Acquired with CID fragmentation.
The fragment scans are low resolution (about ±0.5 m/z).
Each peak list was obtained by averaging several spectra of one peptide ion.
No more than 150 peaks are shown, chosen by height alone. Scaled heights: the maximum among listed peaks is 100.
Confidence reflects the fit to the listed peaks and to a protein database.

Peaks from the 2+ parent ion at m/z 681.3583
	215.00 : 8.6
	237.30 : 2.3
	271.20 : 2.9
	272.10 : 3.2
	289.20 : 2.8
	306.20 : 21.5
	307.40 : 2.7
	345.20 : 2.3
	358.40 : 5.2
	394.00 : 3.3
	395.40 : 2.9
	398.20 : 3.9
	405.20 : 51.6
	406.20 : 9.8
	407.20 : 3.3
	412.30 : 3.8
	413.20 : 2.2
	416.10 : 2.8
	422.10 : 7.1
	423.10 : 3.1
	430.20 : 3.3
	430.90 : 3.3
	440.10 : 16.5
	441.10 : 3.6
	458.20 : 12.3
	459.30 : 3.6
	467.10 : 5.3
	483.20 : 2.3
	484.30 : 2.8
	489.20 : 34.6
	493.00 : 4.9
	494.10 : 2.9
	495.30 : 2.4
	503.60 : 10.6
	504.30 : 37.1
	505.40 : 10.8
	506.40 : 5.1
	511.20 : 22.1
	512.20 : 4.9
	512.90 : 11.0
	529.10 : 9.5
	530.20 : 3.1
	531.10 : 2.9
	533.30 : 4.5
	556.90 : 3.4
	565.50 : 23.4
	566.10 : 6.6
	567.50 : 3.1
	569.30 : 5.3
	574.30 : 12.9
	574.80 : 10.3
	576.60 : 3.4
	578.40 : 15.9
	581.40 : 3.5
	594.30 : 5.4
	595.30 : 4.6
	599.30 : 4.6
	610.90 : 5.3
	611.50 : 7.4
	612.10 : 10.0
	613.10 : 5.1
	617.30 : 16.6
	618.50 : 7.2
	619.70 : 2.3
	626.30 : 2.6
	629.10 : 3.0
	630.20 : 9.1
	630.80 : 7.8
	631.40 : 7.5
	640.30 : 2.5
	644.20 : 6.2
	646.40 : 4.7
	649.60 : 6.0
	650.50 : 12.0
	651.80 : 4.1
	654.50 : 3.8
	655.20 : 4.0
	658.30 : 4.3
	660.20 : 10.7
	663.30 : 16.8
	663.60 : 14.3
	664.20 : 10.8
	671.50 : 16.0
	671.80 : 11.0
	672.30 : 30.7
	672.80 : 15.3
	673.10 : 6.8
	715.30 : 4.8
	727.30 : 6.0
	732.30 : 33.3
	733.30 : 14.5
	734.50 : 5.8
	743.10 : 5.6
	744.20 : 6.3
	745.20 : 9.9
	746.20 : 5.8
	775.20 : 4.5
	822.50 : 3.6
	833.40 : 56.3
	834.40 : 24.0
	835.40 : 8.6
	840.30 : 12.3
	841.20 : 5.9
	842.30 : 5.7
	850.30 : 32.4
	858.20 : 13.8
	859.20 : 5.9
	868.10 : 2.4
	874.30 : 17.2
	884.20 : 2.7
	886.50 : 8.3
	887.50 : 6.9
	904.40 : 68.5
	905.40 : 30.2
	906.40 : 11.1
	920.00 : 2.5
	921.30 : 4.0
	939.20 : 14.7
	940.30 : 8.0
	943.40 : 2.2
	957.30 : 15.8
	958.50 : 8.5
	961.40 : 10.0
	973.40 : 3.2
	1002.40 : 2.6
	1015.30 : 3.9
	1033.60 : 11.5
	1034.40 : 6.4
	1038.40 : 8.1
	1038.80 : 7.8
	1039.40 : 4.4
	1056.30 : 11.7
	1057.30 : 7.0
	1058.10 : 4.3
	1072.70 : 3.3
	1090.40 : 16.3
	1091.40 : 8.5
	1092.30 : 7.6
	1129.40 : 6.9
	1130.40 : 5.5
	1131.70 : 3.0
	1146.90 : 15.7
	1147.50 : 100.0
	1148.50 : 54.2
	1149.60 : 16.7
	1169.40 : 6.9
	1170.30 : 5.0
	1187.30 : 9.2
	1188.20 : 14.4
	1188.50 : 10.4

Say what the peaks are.
1147.50: y11; 904.40: y8; 833.40: y7; 1148.50: y11 13C; 405.20: y3; 504.30: y4; 732.30: y6; 672.30: parent-H2O++; 905.40: y8 13C; 834.40: y7 13C; 511.20: b6-H2O; 306.20: y2; 617.30: y5; 440.10: b5-H2O; 1090.40: y10; 957.30: b10; 733.30: y6 13C; 858.20: b9; 574.30: y11++; 458.20: b5; 840.30: b9-H2O; 1033.60: y9; 505.40: y4 13C; 745.20: b8; 406.20: y3 13C; 529.10: b6; 630.20: b7; 215.00: b2; 1091.40: y10 13C; 1038.40: b11-H2O; 1034.40: y9 13C; 727.30: b8-H2O; 859.20: b9 13C; 841.20: b9-H2O 13C; 746.20: b8 13C; 512.20: b6-H2O 13C; 715.30: y6-NH3; 599.30: y5-H2O; 441.10: b5-H2O 13C; 459.30: b5 13C; 430.20: a5; 272.10: b3; 530.20: b6 13C

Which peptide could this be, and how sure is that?
TLGGEATDIVVMR, 99%

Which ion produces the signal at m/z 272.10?
What appears at m/z 272.10 is b3, namely the first 3 residues (TLG), charge 1+.

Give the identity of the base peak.
The identity of the m/z 1147.50 peak is y11: the last 11 residues (GGEATDIVVMR), charge 1+.